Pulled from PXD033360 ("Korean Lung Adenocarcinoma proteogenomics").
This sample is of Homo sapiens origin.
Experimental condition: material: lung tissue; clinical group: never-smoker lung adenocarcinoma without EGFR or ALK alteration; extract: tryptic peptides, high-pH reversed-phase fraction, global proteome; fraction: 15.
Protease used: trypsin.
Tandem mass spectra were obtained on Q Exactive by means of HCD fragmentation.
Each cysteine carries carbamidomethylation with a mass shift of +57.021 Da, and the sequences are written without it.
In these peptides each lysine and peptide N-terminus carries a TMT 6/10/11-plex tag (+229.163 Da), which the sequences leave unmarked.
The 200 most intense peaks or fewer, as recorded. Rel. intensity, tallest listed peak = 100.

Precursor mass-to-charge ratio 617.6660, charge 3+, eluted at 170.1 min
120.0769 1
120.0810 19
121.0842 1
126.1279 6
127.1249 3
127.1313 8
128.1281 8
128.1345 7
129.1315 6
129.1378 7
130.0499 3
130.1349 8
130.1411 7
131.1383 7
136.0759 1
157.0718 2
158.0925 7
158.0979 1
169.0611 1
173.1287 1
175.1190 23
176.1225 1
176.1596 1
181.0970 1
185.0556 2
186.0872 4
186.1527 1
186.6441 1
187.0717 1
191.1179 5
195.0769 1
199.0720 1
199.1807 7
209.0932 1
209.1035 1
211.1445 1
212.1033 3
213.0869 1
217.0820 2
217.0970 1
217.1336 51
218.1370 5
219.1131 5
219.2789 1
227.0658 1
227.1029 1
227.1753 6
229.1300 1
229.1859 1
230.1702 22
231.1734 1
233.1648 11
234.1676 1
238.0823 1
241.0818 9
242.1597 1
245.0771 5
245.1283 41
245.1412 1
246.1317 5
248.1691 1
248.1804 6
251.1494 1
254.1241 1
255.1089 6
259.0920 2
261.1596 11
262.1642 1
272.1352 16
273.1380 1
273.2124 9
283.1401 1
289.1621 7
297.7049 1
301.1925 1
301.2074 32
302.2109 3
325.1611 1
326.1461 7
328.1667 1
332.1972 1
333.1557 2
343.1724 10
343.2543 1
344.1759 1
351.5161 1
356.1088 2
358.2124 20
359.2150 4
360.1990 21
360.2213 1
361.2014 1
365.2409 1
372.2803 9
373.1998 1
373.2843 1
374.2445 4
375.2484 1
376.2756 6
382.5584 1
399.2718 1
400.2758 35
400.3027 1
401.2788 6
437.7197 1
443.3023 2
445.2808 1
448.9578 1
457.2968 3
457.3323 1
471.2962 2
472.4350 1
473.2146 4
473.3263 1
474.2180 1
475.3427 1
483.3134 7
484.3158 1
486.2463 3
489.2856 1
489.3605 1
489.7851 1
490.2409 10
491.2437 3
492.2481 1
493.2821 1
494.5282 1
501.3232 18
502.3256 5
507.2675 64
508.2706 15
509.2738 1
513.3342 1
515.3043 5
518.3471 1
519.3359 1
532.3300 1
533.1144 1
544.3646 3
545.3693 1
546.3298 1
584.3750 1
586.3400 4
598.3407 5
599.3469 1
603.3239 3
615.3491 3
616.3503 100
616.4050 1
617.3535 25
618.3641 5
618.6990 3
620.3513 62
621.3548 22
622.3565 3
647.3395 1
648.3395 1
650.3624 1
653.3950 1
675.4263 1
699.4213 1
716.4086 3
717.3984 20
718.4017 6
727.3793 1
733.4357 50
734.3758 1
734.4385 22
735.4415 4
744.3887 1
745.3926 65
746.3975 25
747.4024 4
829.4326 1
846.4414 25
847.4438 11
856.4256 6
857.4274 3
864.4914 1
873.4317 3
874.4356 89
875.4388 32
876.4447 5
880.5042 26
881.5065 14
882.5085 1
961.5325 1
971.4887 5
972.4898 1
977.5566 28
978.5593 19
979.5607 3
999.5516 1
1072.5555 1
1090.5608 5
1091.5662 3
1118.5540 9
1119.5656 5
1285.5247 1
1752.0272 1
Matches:
1. AVTDEEPFLIFANR | high
Modified residues: only the fixed ones | Calculated monoisotopic mass: 1849.9777 Da | Mass error: -0.8 ppm | Cleavages seen: 12 of 13 | Protein match: Prolow-density lipoprotein receptor-related protein 1 (LRP1, Q07954) | Position in protein: 3023-3036 | Protein's organism: Homo sapiens
Annotation: y1 (175.1190), y2 (289.1621), y3 (360.1990), y4 (507.2675), y5 (620.3513), y6 (733.4357), y7 (880.5042), y8 (977.5566), y8^2+ (489.2856), b1 (301.2074), b2 (400.2758), b3 (501.3232), b5 (745.3926), b6 (874.4356), b7 (971.4887), b8 (1118.5540), y1-NH3 (158.0925), y2-NH3 (272.1352), y3-NH3 (343.1724), y4-NH3 (490.2409), y5-NH3 (603.3239), y6-NH3 (716.4086), b3-H2O (483.3134), b4-H2O (598.3407), b5-H2O (727.3793), b6-H2O (856.4256), a1 (273.2124), a2 (372.2803), a3 (473.3263), a5 (717.3984), a6 (846.4414), a8 (1090.5608), int(AN) (186.0872), int(FA-CO) (191.1179), int(TD-H2O) (199.0720), int(LI-CO) (199.1807), int(EP-H2O) (209.0932), int(TD) (217.0820), int(PF-CO) (217.1336), int(FA) (219.1131), int(DE-H2O) (227.0658), int(EP) (227.1029), int(LI) (227.1753), int(FL-CO) (233.1648), int(EE-H2O) (241.0818), int(DE) (245.0771), int(PF) (245.1283), int(EE) (259.0920), int(FL) (261.1596), int(IFA) (332.1972), int(FAN) (333.1557), int(PFL) (358.2124), int(FLI) (374.2445), int(LIFA) (445.2808), int(PFLI) (471.2962), int(PFLIF) (618.3641), Imm-F (120.0810), whole tag (230.1702), tag reporter (126.1279), tag reporter (127.1249), tag reporter (127.1313), tag reporter (128.1281), tag reporter (128.1345), tag reporter (129.1315), tag reporter (129.1378), tag reporter (130.1349), tag reporter (130.1411), tag reporter (131.1383), Imm-F M+1 (121.0842), y1 M+1 (176.1225), int(PF-CO) M+1 (218.1370), whole tag M+1 (231.1734), int(FL-CO) M+1 (234.1676), int(PF) M+1 (246.1317), int(FL) M+1 (262.1642), y2-NH3 M+1 (273.1380), b1 M+1 (302.2109), y3-NH3 M+1 (344.1759), int(PFL) M+1 (359.2150), int(PFL) M+2 (360.2213), y3 M+1 (361.2014), a2 M+1 (373.2843), int(FLI) M+1 (375.2484), b2 M+1 (401.2788), b3-H2O M+1 (484.3158), y8^2+ M+1 (489.7851), y4-NH3 M+1 (491.2437), y4-NH3 M+2 (492.2481), b3 M+1 (502.3256), y4 M+1 (508.2706), y4 M+2 (509.2738), b4-H2O M+1 (599.3469), y5 M+1 (621.3548), y5 M+2 (622.3565), a5 M+1 (718.4017), y6 M+1 (734.4385), y6 M+2 (735.4415), b5 M+1 (746.3975), b5 M+2 (747.4024), a6 M+1 (847.4438), b6-H2O M+1 (857.4274), b6 M+1 (875.4388), b6 M+2 (876.4447), y7 M+1 (881.5065), y7 M+2 (882.5085), b7 M+1 (972.4898), y8 M+1 (978.5593), y8 M+2 (979.5607), a8 M+1 (1091.5662), b8 M+1 (1119.5656)